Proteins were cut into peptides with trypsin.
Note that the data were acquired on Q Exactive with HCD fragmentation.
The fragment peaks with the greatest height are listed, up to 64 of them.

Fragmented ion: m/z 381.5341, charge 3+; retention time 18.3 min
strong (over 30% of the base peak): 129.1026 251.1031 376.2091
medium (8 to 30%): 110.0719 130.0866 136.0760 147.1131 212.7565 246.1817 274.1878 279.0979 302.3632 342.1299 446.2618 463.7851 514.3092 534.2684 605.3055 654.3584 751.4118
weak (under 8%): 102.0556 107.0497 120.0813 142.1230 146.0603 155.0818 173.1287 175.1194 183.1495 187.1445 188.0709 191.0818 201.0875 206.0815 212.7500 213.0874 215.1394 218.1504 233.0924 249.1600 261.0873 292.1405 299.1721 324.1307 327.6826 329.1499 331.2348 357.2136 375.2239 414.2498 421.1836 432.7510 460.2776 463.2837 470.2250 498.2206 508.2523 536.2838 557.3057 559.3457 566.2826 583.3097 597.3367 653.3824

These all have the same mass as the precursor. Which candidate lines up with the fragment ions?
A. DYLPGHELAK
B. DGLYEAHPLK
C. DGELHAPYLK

Candidate A.

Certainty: 99%
Peak annotations: 147.1131 y1, 218.1504 y2, 331.2348 y3, 460.2776 y4, 597.3367 y5, 299.1721 y5 2+, 654.3584 y6, 327.6826 y6 2+, 751.4118 y7, 376.2091 y7 2+, 432.7510 y8 2+, 279.0979 b2, 129.1026 y1-H2O, 130.0866 y1-NH3, 261.0873 b2-H2O, 251.1031 a2, 155.0818 int(PG), 292.1405 int(PGH), 324.1307 int(GHE), 421.1836 int(PGHE), 534.2684 int(PGHEL), 605.3055 int(PGHELA), 102.0556 imm E, 110.0719 imm H, 136.0760 imm Y